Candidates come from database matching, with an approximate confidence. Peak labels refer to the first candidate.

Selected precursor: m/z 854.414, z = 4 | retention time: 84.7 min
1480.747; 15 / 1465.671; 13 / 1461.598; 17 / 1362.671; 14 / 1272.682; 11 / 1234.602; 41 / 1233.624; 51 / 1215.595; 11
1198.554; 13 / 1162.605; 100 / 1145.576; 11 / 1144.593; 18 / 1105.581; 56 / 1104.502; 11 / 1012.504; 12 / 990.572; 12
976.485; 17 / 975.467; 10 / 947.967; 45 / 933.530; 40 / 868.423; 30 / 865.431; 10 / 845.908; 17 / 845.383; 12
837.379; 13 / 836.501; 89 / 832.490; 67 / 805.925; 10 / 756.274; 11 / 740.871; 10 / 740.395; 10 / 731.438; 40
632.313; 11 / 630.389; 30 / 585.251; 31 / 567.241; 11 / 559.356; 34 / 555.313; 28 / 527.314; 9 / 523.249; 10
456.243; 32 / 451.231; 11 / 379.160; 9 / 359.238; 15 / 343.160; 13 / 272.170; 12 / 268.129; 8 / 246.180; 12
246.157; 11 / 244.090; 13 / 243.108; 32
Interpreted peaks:
246.157	y2
359.238	y3
559.356	y5
630.389	y6
731.438	y7
832.490	y8
933.530	y9
990.572	y10
1105.581	y11
1162.605	y12
1233.624	y13
1362.671	y14
1144.593	y12-H2O
1145.576	y12-NH3
805.925	b15-H2O 2+
244.090	QD internal
343.160	VQD internal
456.243	LVQD internal
Proposed sequence: YKNIGAKLVQDVANNT[Phospho]NEEAGDGTTTATVLAR
Match confidence: 75%
Alternatives: Y[Phospho]KNIGAKLVQDVANNTNEEAGDGTTTATVLAR (15%)
The doubt is over which residue is modified.
Observed mass: 3413.627 Da

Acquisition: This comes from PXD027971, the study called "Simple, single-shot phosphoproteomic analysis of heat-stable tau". The study's record names Macaca mulatta and Rattus norvegicus. Sample details: material: dorsolateral prefrontal cortex; time: 25.3 years of age; age group: aged; extract: heat-stable fraction, total lysate (unenriched). The sample was digested using trypsin. The measurements were made on Q Exactive.